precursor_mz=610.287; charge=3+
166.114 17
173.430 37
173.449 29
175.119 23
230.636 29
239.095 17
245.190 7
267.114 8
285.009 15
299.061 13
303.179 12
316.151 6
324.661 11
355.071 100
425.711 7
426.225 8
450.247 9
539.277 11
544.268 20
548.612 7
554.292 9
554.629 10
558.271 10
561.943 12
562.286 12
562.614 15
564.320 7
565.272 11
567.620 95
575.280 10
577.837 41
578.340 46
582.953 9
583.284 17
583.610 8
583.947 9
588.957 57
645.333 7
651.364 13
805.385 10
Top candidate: RGNM[Oxidation]LNM[Oxidation]EYIDERR (high)
Mods: oxidation on M4 and oxidation on M7
Molecular formula: C73H121N25O26S2
Intensity explained: 19%
From protein: Elongation factor 4 (lepA, Q182F4)
Taxon: Clostridioides difficile
Neutral mass: 1827.839 Da
Stretches of unproven order: R1-E8, Y9-I10
Assigned peaks: 166.11 y2++ | 175.12 y1 | 230.64 y3++ | 426.23 y6++ | 558.27 y4-NH3 | 575.28 y4 | 588.96 parent-CH4SO+++

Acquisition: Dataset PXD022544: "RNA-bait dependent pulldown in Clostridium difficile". Taxonomy: Clostridioides difficile 630. Recorded for this sample: strain: 630; material: cell lysate; extract: RNA-bait pull-down eluate (streptavidin beads). The sample was digested using trypsin. Peptides were fragmented with HCD and the spectra were recorded on Orbitrap Fusion.